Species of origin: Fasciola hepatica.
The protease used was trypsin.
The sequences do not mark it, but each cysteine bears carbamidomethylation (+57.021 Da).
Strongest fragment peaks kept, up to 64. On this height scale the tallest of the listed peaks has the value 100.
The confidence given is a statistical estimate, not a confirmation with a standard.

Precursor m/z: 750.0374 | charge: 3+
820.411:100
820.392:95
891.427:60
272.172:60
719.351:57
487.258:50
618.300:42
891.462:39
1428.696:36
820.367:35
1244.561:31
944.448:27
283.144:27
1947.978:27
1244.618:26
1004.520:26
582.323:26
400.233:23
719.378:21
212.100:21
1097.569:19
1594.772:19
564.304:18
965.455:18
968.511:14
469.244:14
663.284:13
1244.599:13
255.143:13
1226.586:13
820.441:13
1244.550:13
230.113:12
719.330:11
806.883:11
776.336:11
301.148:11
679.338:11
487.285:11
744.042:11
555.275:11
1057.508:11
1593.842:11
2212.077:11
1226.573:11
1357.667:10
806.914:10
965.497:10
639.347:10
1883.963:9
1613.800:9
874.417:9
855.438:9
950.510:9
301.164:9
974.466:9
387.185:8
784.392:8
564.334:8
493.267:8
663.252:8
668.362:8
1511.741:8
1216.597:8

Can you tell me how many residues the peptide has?
It contains 22 residues.

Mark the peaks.
y2+ = 272.17, y3+ = 400.23, y4+ = 487.26, y5+ = 618.30, y6+ = 719.35, y7+ = 820.39, y8+ = 891.43, y9+ = 1004.52, y18+ = 1947.98, y18++ = 974.47, b3+ = 230.11, b4+ = 301.15, b6+ = 469.24, b7+ = 582.32, b8+ = 639.35, b10+ = 855.44, b11+ = 968.51, b13+ = 1244.60, b14+ = 1357.67, b15+ = 1428.70, y2-NH3+ = 255.14, y8-NH3+ = 874.42, y11-CH4SO+ = 1216.60, y18-CH4SO+ = 1883.96, y18-H2O++ = 965.46, b3-H2O+ = 212.10, b4-H2O+ = 283.14, b7-H2O+ = 564.30, b11-H2O+ = 950.51, b13-H2O+ = 1226.57, b16-H2O+ = 1511.74, prec-H2O+++ = 744.04, int. LGTD = 387.19, int. PALGTD = 555.28

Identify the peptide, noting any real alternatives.
AGTAPALGTDIEM(ox)IATTMSQPR
Assignment confidence: confident
Alternative assignments: none

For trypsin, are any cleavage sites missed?
No site was missed.

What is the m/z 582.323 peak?
Identity of m/z 582.323: b7+ - the first 7 residues (AGTAPAL), charge 1+.

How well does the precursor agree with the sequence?
Taking 750.0364 as the calculated m/z, the error equals +1.3 ppm.